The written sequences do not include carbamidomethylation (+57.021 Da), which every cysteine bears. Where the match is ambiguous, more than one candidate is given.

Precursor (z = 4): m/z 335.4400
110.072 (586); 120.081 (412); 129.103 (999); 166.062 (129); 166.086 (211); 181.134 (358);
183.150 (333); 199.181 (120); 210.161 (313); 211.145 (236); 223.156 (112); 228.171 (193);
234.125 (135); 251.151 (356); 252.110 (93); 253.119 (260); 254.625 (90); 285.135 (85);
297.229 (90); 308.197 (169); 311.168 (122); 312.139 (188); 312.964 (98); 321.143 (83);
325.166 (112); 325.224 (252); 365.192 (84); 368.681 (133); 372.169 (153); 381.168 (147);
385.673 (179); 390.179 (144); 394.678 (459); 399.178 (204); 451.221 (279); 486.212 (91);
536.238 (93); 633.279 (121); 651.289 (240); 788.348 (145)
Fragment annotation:
110.072 → H immonium
120.081 → F immonium
166.086 → y1
210.161 → b2-H2O
211.145 → b2-NH3
223.156 → internal-LH-CO
228.171 → b2
251.151 → internal-LH
252.110 → internal-HN
253.119 → y2
285.135 → internal-FH
297.229 → a3
308.197 → b3-NH3
325.224 → b3
365.192 → internal-LHN
372.169 → y3-H2O
385.673 → y6-H2O²⁺
390.179 → y3
394.678 → y6²⁺
399.178 → internal-HNF
451.221 → y7²⁺
486.212 → internal-NFHS
536.238 → internal-HNFH
633.279 → y5-H2O
651.289 → y5
788.348 → y6
Leading candidate: KVPLLHNFHSF, very strong, 99%
Modifications: none
Calculated monoisotopic mass: 1337.7244 Da
Precursor error: +4.8 ppm
Explained intensity: 65%
Protein match: Squalene synthase (FDFT1, P37268)
Residues: 93-103
Residues whose order the peaks leave open: K1-V2, N7-F8

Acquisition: The biological material was derived from Homo sapiens. Peptides were fragmented with HCD.